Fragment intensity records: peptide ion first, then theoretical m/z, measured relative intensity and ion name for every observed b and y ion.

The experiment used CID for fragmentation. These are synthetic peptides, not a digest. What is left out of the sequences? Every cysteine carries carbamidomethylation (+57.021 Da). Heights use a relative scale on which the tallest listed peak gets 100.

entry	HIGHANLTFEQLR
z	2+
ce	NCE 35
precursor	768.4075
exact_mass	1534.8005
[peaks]
251.150 = 12 = b2
308.172 = 4 = b3
416.262 = 8 = y3
445.231 = 4 = b4
496.259 = 1 = b9²⁺
510.777 = 1 = y8²⁺
516.268 = 11 = b5
545.304 = 7 = y4
546.296 = 2 = y9²⁺
560.780 = 4 = b10²⁺
614.825 = 13 = y10²⁺
624.810 = 4 = b11²⁺
630.311 = 7 = b6
643.336 = 21 = y11²⁺
681.352 = 6 = b12²⁺
692.373 = 13 = y5
699.878 = 38 = y12²⁺
743.395 = 12 = b7
793.420 = 25 = y6
844.442 = 5 = b8
906.504 = 13 = y7
991.511 = 4 = b9
1020.547 = 29 = y8
1091.584 = 33 = y9
1120.553 = 7 = b10
1228.643 = 17 = y10
1248.612 = 2 = b11
1285.665 = 100 = y11
1361.696 = 5 = b12
1398.749 = 5 = y12
$$$$

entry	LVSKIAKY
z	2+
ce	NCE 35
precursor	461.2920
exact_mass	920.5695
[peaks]
182.081 = 24 = y1
213.160 = 24 = b2
214.647 = 2 = b4²⁺
300.192 = 2 = b3
310.176 = 9 = y2
311.700 = 2 = y5²⁺
355.216 = 26 = y6²⁺
370.755 = 15 = b7²⁺
381.213 = 7 = y3
404.750 = 13 = y7²⁺
428.287 = 4 = b4
494.297 = 11 = y4
541.371 = 7 = b5
612.408 = 15 = b6
622.392 = 7 = y5
709.424 = 100 = y6
740.503 = 22 = b7
808.493 = 7 = y7
$$$$

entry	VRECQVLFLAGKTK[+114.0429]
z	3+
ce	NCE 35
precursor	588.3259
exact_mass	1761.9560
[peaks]
256.177 = 2 = b2
261.156 = 9 = y1
309.682 = 1 = y5²⁺
337.158 = 1 = b5²⁺
362.203 = 5 = y2
366.224 = 13 = y6²⁺
386.692 = 7 = b6²⁺
439.758 = 12 = y7²⁺
443.234 = 12 = b7²⁺
490.298 = 7 = y3
496.300 = 9 = y8²⁺
516.768 = 55 = b8²⁺
545.250 = 9 = b4
547.320 = 100 = y4
573.310 = 49 = b9²⁺
608.829 = 34 = b10²⁺
609.864 = 14 = y10²⁺
618.357 = 67 = y5
637.340 = 2 = b11²⁺
673.309 = 5 = b5
689.879 = 3 = y11²⁺
701.387 = 6 = b12²⁺
731.441 = 20 = y6
751.911 = 12 = b13²⁺
754.401 = 2 = y12²⁺
772.377 = 8 = b6
878.509 = 14 = y7
885.461 = 14 = b7
991.594 = 2 = y8
1032.530 = 13 = b8
$$$$

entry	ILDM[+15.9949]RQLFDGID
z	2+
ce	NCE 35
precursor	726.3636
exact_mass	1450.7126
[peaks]
342.202 = 2 = b3
387.202 = 5 = b6²⁺
419.177 = 8 = y4
517.279 = 5 = b8²⁺
566.246 = 22 = y5
574.792 = 15 = b9²⁺
603.303 = 100 = b10²⁺
613.280 = 22 = y10²⁺
645.339 = 40 = b5
659.845 = 70 = b11²⁺
669.822 = 18 = y11²⁺
679.330 = 10 = y6
773.397 = 10 = b6
807.388 = 5 = y7
886.482 = 35 = b7
963.489 = 5 = y8
1033.550 = 48 = b8
1110.525 = 5 = y9
1148.577 = 18 = b9
1205.598 = 20 = b10
1225.552 = 8 = y10
$$$$

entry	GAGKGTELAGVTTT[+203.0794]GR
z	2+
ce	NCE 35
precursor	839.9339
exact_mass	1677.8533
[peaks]
601.294 = 1 = b7
714.378 = 1 = b8
738.363 = 100 = y5
785.415 = 3 = b9
894.453 = 3 = y7
941.505 = 2 = b11
965.490 = 2 = y8
1078.574 = 1 = y9
1365.686 = 2 = y12
$$$$

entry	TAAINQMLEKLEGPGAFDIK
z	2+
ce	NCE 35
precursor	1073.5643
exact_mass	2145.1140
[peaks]
357.213 = 3 = b4
375.224 = 5 = y3
471.256 = 4 = b5
522.292 = 10 = y4
523.779 = 2 = y10²⁺
550.792 = 2 = b10²⁺
593.329 = 3 = y5
599.315 = 5 = b6
650.351 = 8 = y6
652.348 = 2 = y12²⁺
700.366 = 2 = b13²⁺
708.890 = 1 = y13²⁺
730.355 = 11 = b7
747.404 = 34 = y7
748.893 = 9 = b14²⁺
774.411 = 3 = y14²⁺
777.403 = 2 = b15²⁺
804.425 = 100 = y8
812.922 = 2 = b16²⁺
838.440 = 5 = y15²⁺
843.439 = 9 = b8
886.456 = 8 = b17²⁺
895.461 = 18 = y16²⁺
933.468 = 35 = y9
943.969 = 11 = b18²⁺
952.003 = 15 = y17²⁺
972.482 = 17 = b9
987.522 = 30 = y18²⁺
1000.512 = 16 = b19²⁺
1023.040 = 5 = y19²⁺
1046.552 = 52 = y10
1100.577 = 9 = b10
1174.647 = 50 = y11
1213.661 = 36 = b11
1303.689 = 28 = y12
1342.703 = 89 = b12
1399.725 = 29 = b13
1416.773 = 31 = y13
1496.778 = 1 = b14
1547.814 = 21 = y14
1553.799 = 4 = b15
1624.836 = 8 = b16
1675.872 = 4 = y15
1771.905 = 5 = b17
1789.915 = 11 = y16
1886.932 = 49 = b18
1902.999 = 2 = y17
$$$$

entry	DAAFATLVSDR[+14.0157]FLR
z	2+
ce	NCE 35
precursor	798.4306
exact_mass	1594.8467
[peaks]
258.108 = 4 = b3
288.203 = 1 = y2
405.177 = 3 = b4
435.271 = 5 = y3
453.761 = 4 = y7²⁺
476.214 = 3 = b5
510.303 = 2 = y8²⁺
560.827 = 3 = y9²⁺
577.262 = 3 = b6
596.346 = 3 = y10²⁺
605.388 = 51 = y4
669.880 = 4 = y11²⁺
690.346 = 4 = b7
705.399 = 3 = y12²⁺
720.415 = 3 = y5
740.917 = 100 = y13²⁺
789.414 = 49 = b8
876.446 = 3 = b9
906.516 = 1 = y7
991.473 = 2 = b10
1120.647 = 1 = y9
1161.590 = 4 = b11
1308.658 = 1 = b12
1421.742 = 11 = b13
$$$$

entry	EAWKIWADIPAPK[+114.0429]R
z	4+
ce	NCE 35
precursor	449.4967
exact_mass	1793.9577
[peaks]
201.087 = 3 = b2
228.138 = 4 = y5³⁺
257.658 = 19 = y3²⁺
293.177 = 1 = y4²⁺
304.175 = 2 = y7³⁺
327.854 = 9 = y8³⁺
341.703 = 100 = y5²⁺
387.166 = 2 = b3
389.880 = 38 = y9³⁺
398.245 = 61 = y6²⁺
417.257 = 3 = y2
427.575 = 11 = y10³⁺
455.759 = 9 = y7²⁺
470.273 = 71 = y11³⁺
491.277 = 66 = y8²⁺
500.748 = 1 = b8²⁺
514.310 = 24 = y3
515.261 = 7 = b4
532.300 = 27 = y12³⁺
555.979 = 2 = y13³⁺
557.290 = 7 = b9²⁺
584.317 = 41 = y9²⁺
585.347 = 7 = y4
605.816 = 2 = b10²⁺
641.335 = 4 = b11²⁺
682.399 = 11 = y5
$$$$

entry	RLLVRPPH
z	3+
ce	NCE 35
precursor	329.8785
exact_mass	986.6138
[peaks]
156.077 = 38 = y1
175.595 = 7 = y3²⁺
241.676 = 1 = b4²⁺
253.130 = 3 = y2
253.645 = 2 = y4²⁺
270.192 = 5 = b2
303.180 = 4 = y5²⁺
319.727 = 50 = b5²⁺
350.182 = 10 = y3
359.722 = 6 = y6²⁺
368.253 = 23 = b6²⁺
383.277 = 14 = b3
416.779 = 100 = b7²⁺
482.345 = 10 = b4
506.283 = 5 = y4
605.352 = 3 = y5
638.446 = 3 = b5
718.436 = 2 = y6
$$$$

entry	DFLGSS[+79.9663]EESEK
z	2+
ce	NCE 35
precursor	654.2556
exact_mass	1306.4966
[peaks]
263.103 = 37 = b2
276.155 = 8 = y2
311.140 = 3 = y5²⁺
363.187 = 16 = y3
376.187 = 24 = b3
433.208 = 14 = b4
438.155 = 4 = y7²⁺
466.666 = 9 = y8²⁺
492.230 = 8 = y4
520.240 = 12 = b5
523.208 = 71 = y9²⁺
596.742 = 64 = y10²⁺
621.273 = 10 = y5
687.239 = 2 = b6
788.271 = 15 = y6
816.281 = 8 = b7
875.303 = 16 = y7
932.324 = 100 = y8
945.324 = 7 = b8
1032.356 = 5 = b9
1045.409 = 21 = y9
1161.398 = 8 = b10
$$$$

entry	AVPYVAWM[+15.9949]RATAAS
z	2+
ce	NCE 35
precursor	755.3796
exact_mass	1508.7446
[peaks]
248.124 = 1 = y3
431.229 = 3 = b4
530.297 = 3 = b5
576.310 = 5 = y6
601.334 = 5 = b6
631.821 = 17 = b11²⁺
667.340 = 49 = b12²⁺
670.327 = 100 = y12²⁺
702.858 = 6 = b13²⁺
719.861 = 2 = y13²⁺
723.345 = 8 = y7
787.414 = 2 = b7
909.425 = 7 = y8
934.449 = 4 = b8
980.462 = 8 = y9
1079.530 = 3 = y10
1090.550 = 2 = b9
1262.635 = 9 = b11
1333.672 = 2 = b12
1339.646 = 2 = y12
$$$$